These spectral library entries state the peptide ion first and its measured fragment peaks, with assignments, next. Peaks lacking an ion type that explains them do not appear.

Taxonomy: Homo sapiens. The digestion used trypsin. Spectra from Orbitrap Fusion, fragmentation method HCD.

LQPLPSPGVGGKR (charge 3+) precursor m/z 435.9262
127.086 ... 2 [PG-28 internal]
129.102 ... 7 [GV-28 internal]
155.081 ... 5 [PG internal]
157.097 ... 18 [GV internal]
167.081 ... 3 [PS-18 internal]
175.118 ... 11 [y1]
183.149 ... 56 [PL-28 internal]
185.091 ... 19 [PS internal]
211.143 ... 16 [PL internal]
225.123 ... 13 [b2-17]
242.149 ... 18 [b2]
254.149 ... 3 [PGV internal]
287.177 ... 2 [y6(2+)]
335.703 ... 70 [y7(2+)]
379.219 ... 18 [y8(2+)]
395.227 ... 2 [PLPS internal]
400.226 ... 2 [y4-17]
417.256 ... 16 [y4]
427.745 ... 30 [y9(2+)]
484.288 ... 4 [y10(2+)]
496.287 ... 3 [PGVGGK internal]
516.324 ... 6 [y5]
573.346 ... 16 [y6]
653.369 ... 3 [y7-17]
670.399 ... 64 [y7]
757.430 ... 20 [y8]
837.459 ... 4 [y9-17]
854.483 ... 100 [y9]
967.569 ... 3 [y10]
Chance of being right: 99%